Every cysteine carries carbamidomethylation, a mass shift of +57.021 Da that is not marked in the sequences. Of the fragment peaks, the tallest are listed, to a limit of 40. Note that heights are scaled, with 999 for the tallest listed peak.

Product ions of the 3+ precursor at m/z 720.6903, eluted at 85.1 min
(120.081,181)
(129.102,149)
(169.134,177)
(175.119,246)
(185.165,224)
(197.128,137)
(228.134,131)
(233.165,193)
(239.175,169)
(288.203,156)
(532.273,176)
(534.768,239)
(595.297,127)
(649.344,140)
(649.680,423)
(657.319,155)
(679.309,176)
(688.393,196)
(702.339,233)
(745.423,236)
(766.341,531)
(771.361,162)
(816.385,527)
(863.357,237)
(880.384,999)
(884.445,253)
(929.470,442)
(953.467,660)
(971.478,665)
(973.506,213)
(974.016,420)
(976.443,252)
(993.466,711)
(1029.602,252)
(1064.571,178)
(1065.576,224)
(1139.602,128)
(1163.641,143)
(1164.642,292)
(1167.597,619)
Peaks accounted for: {"880.384": "y7", "993.466": "y8", "971.478": "b9", "953.467": "b9-H2O", "1167.597": "b11", "766.341": "y6", "816.385": "y7-CH4SO", "929.470": "y8-CH4SO", "884.445": "b8", "976.443": "y8-NH3", "175.119": "y1", "534.768": "b10 2+", "863.357": "y7-NH3", "702.339": "y6-CH4SO", "233.165": "a2", "120.081": "immonium F", "169.134": "int PV-CO", "532.273": "y4", "679.309": "y5", "771.361": "b7", "288.203": "y2", "657.319": "b5", "197.128": "int PV", "228.134": "int LN", "1139.602": "a11", "595.297": "y10 2+"}
ID: IFCVHGGLSPVLNSM[Oxidation]DEIR, 99%
Formula: C93H150N26O29S2; Monoisotopic mass: 2159.0503 Da; Precursor error: -0.6 ppm; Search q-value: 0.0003; Observed mass: 2159.049 Da

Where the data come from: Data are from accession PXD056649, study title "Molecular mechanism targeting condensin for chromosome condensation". This one is from Saccharomyces cerevisiae. Experimental condition: material: recombinant full-length Sgo1 with condensin holo-complex; treatment: BS3 crosslinking; extract: gel band, GluC then trypsin digest. Protein digestion was performed with trypsin. Instrument for these spectra: Orbitrap Fusion Lumos.